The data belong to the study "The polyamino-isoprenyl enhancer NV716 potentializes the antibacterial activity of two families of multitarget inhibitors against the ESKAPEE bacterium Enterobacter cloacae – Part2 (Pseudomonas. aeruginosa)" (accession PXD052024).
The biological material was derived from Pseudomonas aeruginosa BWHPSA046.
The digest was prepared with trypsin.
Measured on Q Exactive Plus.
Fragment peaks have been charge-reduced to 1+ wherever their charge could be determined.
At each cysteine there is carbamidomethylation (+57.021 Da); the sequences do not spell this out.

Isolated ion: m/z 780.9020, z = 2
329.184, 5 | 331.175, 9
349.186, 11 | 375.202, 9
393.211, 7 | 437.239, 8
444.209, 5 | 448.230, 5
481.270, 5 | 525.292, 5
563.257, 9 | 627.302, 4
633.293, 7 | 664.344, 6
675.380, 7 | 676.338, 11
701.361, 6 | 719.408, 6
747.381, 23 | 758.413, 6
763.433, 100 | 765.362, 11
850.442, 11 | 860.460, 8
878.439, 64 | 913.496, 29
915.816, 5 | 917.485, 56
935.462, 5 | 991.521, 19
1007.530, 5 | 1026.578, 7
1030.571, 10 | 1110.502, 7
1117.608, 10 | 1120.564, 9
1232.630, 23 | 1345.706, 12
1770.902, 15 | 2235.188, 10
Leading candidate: SQLDSLGLAIDWSR
Conf.: 99%
Error: -3.2 ppm | Backbone bonds with an ion: 10 of 13 | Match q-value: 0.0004 | Source protein: Leucine--tRNA ligase (leuS, Q9HX33) | Precursor neutral mass: 1559.789 Da | Order not shown by the fragments: S1-Q2, W12-R14
What each peak is: y8 917.485, y11 1232.630, y6 747.381, y12 1345.706, y5 676.338, y10 1117.608, y9 1030.571, y4 563.257, y7 860.460, b3 329.184, y3 448.230, b4 444.209, b6-NH3 627.302